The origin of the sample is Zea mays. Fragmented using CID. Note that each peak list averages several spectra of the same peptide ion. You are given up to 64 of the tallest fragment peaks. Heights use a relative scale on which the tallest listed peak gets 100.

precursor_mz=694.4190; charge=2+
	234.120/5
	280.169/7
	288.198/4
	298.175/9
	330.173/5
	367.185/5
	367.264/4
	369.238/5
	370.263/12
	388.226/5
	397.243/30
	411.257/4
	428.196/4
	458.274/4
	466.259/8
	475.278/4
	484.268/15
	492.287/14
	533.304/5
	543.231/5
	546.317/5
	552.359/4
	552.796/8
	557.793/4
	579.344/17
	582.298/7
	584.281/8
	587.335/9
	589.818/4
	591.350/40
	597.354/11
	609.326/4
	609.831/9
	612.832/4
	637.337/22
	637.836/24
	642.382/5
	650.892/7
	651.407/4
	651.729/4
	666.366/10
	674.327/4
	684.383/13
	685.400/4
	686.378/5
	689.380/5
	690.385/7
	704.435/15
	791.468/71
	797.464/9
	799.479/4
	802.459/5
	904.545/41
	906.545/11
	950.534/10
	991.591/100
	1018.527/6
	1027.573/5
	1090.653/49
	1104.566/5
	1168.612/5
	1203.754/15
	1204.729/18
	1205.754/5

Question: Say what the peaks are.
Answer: 288.198 -> y2 +IR, 492.287 -> y4 +GF, 591.350 -> y5 +V, 704.435 -> y6 +L, 791.468 -> y7 +S, 904.545 -> y8 +L, 991.591 -> y9 +S, 1090.653 -> y10 +V, 1203.754 -> y11 +L, 650.892 -> y12²⁺ +P, 298.175 -> b3 +SPL, 397.243 -> b4 +V, 484.268 -> b5 +S, 597.354 -> b6 +L, 684.383 -> b7 +S, 797.464 -> b8 +L, 642.382 -> y12-NH3²⁺, 280.169 -> b3-H2O, 466.259 -> b5-H2O, 579.344 -> b6-H2O, 666.366 -> b7-H2O, 685.400 -> parent-H2O²⁺

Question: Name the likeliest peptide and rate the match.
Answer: SPLVSLSLVGFIR
Estimated probability: 0.99

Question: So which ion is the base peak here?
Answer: m/z 991.591 = y9; the last 9 residues (SLSLVGFIR), charge 1+.